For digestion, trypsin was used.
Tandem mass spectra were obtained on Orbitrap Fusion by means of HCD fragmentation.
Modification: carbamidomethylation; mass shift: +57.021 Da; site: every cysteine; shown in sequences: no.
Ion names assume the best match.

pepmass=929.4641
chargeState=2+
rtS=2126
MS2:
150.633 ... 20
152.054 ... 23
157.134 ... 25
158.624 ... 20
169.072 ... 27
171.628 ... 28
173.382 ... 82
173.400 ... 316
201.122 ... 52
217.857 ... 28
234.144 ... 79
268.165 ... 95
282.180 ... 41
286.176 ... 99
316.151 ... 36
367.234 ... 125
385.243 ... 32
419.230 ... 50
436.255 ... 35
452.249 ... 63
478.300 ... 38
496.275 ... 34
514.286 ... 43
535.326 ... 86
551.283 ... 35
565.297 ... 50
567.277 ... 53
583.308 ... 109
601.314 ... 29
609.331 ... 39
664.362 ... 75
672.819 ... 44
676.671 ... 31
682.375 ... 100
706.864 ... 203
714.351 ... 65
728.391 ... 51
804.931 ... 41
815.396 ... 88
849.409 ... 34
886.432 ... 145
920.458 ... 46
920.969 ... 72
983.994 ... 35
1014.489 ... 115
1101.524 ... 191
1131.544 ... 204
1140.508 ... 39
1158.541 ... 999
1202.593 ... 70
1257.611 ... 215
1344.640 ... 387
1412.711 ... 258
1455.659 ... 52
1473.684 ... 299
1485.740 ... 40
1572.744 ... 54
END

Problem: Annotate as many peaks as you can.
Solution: [(234.144, "y2+"), (452.249, "y4+"), (567.277, "y5+"), (714.351, "y6+"), (815.396, "y7+"), (886.432, "y8+"), (1014.489, "y9+"), (1101.524, "y10+"), (1158.541, "y11+"), (1257.611, "y12+"), (1344.640, "y13+"), (672.819, "y13++"), (1473.684, "y14+"), (1572.744, "y15+"), (286.176, "b3+"), (385.243, "b4+"), (514.286, "b5+"), (601.314, "b6+"), (268.165, "b3-H2O+"), (367.234, "b4-H2O+"), (496.275, "b5-H2O+"), (583.308, "b6-H2O+"), (682.375, "b7-H2O+"), (157.134, "a2+"), (920.458, "parent-H2O++"), (201.122, "internal TV"), (316.151, "internal VQ[Deamidated]S")]

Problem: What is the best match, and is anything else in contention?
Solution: ALTVQ[Deamidated]SVGSQATFN[Deamidated]AFSK
Confidence: 0.99

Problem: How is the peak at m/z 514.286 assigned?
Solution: The peak at m/z 514.286 belongs to b5+, i.e. the first 5 residues (ALTVQ), charge 1+.

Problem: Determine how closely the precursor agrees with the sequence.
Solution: The error is -1.1 ppm relative to the theoretical m/z of 929.4651.

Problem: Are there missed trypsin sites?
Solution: None.

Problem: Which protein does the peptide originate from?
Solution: Foldase protein PrsA (prsA, A0A0D8FUV8), residues 110 to 127.